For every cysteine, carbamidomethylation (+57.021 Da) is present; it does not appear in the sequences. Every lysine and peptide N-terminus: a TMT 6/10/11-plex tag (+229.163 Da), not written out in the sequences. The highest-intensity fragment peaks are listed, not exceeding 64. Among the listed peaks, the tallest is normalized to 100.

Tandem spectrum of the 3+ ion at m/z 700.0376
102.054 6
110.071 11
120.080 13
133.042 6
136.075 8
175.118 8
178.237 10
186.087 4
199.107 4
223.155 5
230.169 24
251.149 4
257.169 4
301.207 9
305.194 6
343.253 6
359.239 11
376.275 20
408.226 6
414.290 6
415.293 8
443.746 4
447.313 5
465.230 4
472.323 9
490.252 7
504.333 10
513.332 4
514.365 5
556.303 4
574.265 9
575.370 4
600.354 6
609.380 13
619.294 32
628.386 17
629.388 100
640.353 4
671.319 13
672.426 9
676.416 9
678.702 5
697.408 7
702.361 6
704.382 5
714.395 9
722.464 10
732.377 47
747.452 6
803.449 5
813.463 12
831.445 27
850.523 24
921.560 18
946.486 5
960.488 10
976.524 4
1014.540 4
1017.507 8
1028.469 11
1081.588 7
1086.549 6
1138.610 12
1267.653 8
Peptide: MEEIVEGCAGALHILAR
Estimated confidence: firm, 99%
PTMs: only the fixed ones | Chemical formula: C87[13C]4H153N24[15N]O27S2 | Mass error: -0.2 ppm | Backbone bonds with an ion: 13 of 16 | From protein: Junction plakoglobin (JUP, A0ABI8A071) | Protein positions: 603-619 | Species: Felis catus | Residues whose order the peaks leave open: M1-E2, G10-A11, L15-A16
Fragment assignments: 175.118 [y1] | 359.239 [y3] | 472.323 [y4] | 609.380 [y5] | 305.194 [y5 2+] | 722.464 [y6] | 850.523 [y8] | 921.560 [y9] | 1081.588 [y10] | 1138.610 [y11] | 1267.653 [y12] | 490.252 [b2] | 619.294 [b3] | 732.377 [b4] | 831.445 [b5] | 960.488 [b6] | 1017.507 [b7] | 704.382 [a4] | 803.449 [a5] | 102.054 [imm E] | 110.071 [imm H] | 133.042 [imm C(cam)] | 230.169 [cleaved tag]

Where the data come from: The sample analysed here came from Felis catus. Tissue bead-beaten in RIPA, spiked with beta-lactoglobulin, reduced, alkylated, acetone precipitated, trypsin/Lys-C digested, TMT 6-plex labelled, pooled, RP and SCX cleaned; nanoLC-MS/MS on Orbitrap Fusion Lumos, three injections per TMT set. Sample conditions: material: kidney cortex. Proteolysis: trypsin. The peptides were measured on Orbitrap Fusion Lumos.